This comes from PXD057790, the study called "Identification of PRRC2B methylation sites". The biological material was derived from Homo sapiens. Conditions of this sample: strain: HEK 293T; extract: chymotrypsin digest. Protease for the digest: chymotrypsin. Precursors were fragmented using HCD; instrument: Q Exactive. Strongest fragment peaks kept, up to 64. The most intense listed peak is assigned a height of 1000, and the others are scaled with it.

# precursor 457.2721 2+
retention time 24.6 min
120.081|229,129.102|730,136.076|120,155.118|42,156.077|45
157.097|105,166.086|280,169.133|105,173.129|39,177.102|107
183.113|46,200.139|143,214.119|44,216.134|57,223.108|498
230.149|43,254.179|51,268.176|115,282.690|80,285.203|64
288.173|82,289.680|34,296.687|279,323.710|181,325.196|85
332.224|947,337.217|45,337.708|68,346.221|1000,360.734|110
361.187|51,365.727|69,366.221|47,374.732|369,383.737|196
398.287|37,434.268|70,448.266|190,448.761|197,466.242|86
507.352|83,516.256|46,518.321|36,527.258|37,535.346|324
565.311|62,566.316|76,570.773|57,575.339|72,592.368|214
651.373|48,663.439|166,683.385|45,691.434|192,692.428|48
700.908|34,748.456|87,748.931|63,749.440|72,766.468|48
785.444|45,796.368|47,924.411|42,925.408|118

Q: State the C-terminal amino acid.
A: Residue: phenylalanine (F).

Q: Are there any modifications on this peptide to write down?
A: No, none to report.

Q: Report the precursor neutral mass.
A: From (m/z − 1.00728) × 2 we get 912.530 Da.

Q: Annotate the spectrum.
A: {"y1 +F": 166.086, "y2 +G": 223.108, "y5 +HGV": 516.256, "y7 +RI": 785.444, "b2 +KR": 285.203, "b3 +I": 398.287, "b4 +H": 535.346, "b4 2+": 268.176, "b5 +G": 592.368, "b5 2+": 296.687, "b6 +V": 691.434, "b6 2+": 346.221, "b7 +G": 748.456, "b7 2+": 374.732, "y4-H2O": 361.187, "b4-NH3": 518.321, "b5-NH3": 575.339, "b5-NH3 2+": 288.173, "b6-H2O 2+": 337.217, "b6-NH3 2+": 337.708, "b7-H2O 2+": 365.727, "b7-NH3 2+": 366.221, "a4": 507.352, "a6": 663.439, "precursor-H2O 2+": 448.266, "precursor-NH3 2+": 448.761, "int. GV-CO": 129.102, "int. GV": 157.097, "int. GVG": 214.119, "imm F": 120.081}

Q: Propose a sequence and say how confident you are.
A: KRIHGVGF (secure, 99%)

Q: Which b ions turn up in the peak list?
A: b2, b3, b4, b5, b6 and b7.

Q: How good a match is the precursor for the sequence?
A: Theoretical m/z = 457.2720, thus error = +0.3 ppm.

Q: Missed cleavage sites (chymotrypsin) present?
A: None.